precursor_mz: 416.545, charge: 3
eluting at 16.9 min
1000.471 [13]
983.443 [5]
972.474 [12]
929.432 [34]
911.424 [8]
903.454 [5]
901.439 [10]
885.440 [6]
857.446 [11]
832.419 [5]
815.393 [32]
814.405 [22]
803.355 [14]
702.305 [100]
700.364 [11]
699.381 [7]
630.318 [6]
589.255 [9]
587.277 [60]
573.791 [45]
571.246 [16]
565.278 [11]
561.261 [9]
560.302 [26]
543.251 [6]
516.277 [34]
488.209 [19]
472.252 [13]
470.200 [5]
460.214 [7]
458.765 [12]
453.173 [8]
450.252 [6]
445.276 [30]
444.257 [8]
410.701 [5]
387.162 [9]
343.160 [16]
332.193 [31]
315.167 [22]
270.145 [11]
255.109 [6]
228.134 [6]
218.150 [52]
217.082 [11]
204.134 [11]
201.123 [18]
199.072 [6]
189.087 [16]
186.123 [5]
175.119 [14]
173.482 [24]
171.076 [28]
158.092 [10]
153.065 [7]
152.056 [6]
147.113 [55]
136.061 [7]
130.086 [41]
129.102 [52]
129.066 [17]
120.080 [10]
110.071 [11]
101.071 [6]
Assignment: TDDRTVDINAK
Estimated confidence: 99%
Chemical formula: C50H86N16O21; Calculated monoisotopic mass: 1246.6153 Da; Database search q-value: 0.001; Protein match: Cof-type HAD-IIB family hydrolase (K1I37_06920, T0BSR1); Observed mass: 1246.613 Da; Order not shown by the fragments: none
Annotated peaks: y1 = 147.113, y2 = 218.150, y3 = 332.193, y4 = 445.276, y5 = 560.302, y8²⁺ = 458.765, y9²⁺ = 516.277, y10²⁺ = 573.791, b2 = 217.082, b4 = 488.209, b5 = 589.255, b7 = 803.355, y1-H2O = 129.102, y1-NH3 = 130.086, y2-NH3 = 201.123, y3-NH3 = 315.167, y8-NH3²⁺ = 450.252, y10-NH3²⁺ = 565.278, b2-H2O = 199.072, b4-H2O = 470.200, b5-H2O = 571.246, a2 = 189.087, a4 = 460.214, a5 = 561.261, internal IN = 228.134, internal DIN = 343.160, internal DDR = 387.162, internal DRTV = 472.252

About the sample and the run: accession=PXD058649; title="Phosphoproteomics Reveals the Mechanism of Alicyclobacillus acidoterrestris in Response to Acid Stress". Biological source: Alicyclobacillus acidoterrestris. Sample conditions: material: cells; medium: AAM medium. For digestion, trypsin was used. Data were collected with HCD fragmentation on Q Exactive HF.